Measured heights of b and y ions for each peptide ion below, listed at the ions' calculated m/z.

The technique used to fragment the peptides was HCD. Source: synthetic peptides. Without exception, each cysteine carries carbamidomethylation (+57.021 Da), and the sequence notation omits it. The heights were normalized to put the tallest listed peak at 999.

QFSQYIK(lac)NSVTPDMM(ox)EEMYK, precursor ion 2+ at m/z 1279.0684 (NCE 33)
147.113	356	y1
276.134	577	b2
310.176	463	y2
363.166	818	b3
441.217	356	y3
491.225	270	b4
570.259	405	y4
654.288	484	b5
699.302	294	y5
767.372	193	b6
846.337	187	y6
977.378	352	y7
1092.405	111	y8
1189.457	999	y9
1290.505	398	y10
1476.605	164	y12
1590.648	239	y13

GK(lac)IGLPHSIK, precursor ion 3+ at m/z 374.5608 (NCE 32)
147.113	999	y1
258.145	650	b2
260.197	95	y2
291.174	579	y5(2+)
347.229	186	y3
347.716	51	y6(2+)
371.229	36	b3
376.227	131	y7(2+)
428.250	92	b4
432.769	155	y8(2+)
484.288	122	y4
541.334	4	b5
581.341	994	y5
694.425	48	y6
751.446	366	y7

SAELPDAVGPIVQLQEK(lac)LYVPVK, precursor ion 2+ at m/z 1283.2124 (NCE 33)
147.113	434	y1
159.076	517	b2
288.119	929	b3
343.234	999	y3
442.302	296	y4
684.320	203	b7
783.388	247	b8
1047.609	253	y8

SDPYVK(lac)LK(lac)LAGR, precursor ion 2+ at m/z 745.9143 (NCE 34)
175.119	241	y1
203.066	41	b2
232.140	182	y2
300.119	129	b3
303.178	174	y3
416.262	242	y4
463.182	109	b4
465.293	28	y7(2+)
514.827	13	y8(2+)
562.251	82	b5
616.378	364	y5
644.885	200	y10(2+)
729.462	548	y6
762.367	46	b6
875.451	21	b7
929.578	999	y7
1028.646	644	y8
1191.710	257	y9
1288.762	122	y10

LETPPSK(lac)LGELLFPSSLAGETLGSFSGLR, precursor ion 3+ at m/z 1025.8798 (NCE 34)
175.119	182	y1
243.134	208	b2
288.203	38	y2
344.182	80	b3
345.224	125	y3
432.257	167	y4
562.795	29	b10(2+)
579.325	160	y5
619.337	58	b11(2+)
625.319	49	b6
666.357	278	y6
723.378	829	y7
789.910	37	y16(2+)
825.435	136	b7
836.462	308	y8
937.510	429	y9
938.519	323	b8
995.541	112	b9
1066.553	195	y10
1123.574	999	y11
1124.583	904	b10
1194.611	780	y12
1237.667	227	b11
1307.695	132	y13
1350.751	190	b12
1394.718	127	b27(2+)
1394.727	127	y14
1481.759	125	y15
1481.774	125	y28(2+)
1497.820	170	b13
1578.812	450	y16
1725.881	59	y17

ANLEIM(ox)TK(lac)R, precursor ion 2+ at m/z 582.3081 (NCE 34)
175.119	427	y1
186.087	999	b2
299.171	246	b3
368.705	79	y5(2+)
375.235	54	y2
428.214	74	b4
476.283	327	y3
623.318	460	y4
736.402	733	y5
865.445	609	y6
978.529	270	y7
989.497	30	b8

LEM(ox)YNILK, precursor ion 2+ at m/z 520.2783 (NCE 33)
147.113	615	y1
243.134	610	b2
244.166	45	y4(2+)
260.197	507	y2
373.281	192	y3
390.169	152	b3
399.215	37	y6(2+)
463.736	25	y7(2+)
487.324	317	y4
553.233	37	b4
650.387	729	y5
667.276	215	b5
780.360	103	b6
797.423	999	y6
926.465	658	y7